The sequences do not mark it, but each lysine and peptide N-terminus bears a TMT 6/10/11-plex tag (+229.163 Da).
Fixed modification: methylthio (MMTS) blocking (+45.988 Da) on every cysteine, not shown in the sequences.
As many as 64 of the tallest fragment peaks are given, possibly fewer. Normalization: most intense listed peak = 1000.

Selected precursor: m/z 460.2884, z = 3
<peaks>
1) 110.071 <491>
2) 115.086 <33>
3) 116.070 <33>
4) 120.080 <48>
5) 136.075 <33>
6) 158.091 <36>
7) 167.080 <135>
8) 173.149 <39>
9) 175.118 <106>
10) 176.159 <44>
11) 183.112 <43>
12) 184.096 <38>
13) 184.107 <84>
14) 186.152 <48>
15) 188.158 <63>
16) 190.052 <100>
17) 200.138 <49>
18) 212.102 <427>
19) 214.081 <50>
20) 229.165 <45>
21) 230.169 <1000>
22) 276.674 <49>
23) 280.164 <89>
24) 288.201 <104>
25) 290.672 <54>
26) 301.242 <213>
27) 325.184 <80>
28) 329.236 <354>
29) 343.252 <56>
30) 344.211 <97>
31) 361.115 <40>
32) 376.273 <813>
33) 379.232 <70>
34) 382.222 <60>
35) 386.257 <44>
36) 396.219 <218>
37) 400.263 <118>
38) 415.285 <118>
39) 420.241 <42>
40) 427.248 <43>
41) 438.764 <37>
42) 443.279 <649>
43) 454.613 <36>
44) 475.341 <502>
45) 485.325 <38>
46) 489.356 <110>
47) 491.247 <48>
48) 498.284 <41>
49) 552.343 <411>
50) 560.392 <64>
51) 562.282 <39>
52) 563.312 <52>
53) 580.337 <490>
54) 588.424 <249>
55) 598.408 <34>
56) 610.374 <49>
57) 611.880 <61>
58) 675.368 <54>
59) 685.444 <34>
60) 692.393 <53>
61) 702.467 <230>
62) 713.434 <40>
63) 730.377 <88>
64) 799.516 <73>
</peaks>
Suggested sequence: VNHPNIVK, 99%
Molecular formula: C57[13C]8H109N15[15N]2O15
Precursor mass error: -4.7 ppm
Matched intensity: 74%
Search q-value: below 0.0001
Neutral mass: 1377.843 Da
Order not shown by the fragments: none
Fragment assignments:
376.273 → y1
475.341 → y2
588.424 → y3
702.467 → y4
799.516 → y5
400.263 → y5^2+
329.236 → b1
443.279 → b2
580.337 → b3
290.672 → b3^2+
396.219 → b5^2+
685.444 → y4-NH3
563.312 → b3-NH3
301.242 → a1
415.285 → a2
552.343 → a3
454.613 → prec-NH3^3+
184.107 → internal-PN-CO
212.102 → internal-PN
325.184 → internal-PNI
110.071 → imm H
230.169 → intact tag

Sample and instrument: Organisms in this study: Mus musculus and Rattus norvegicus. The protease here was trypsin. What were the spectra measured on? Q Exactive HF.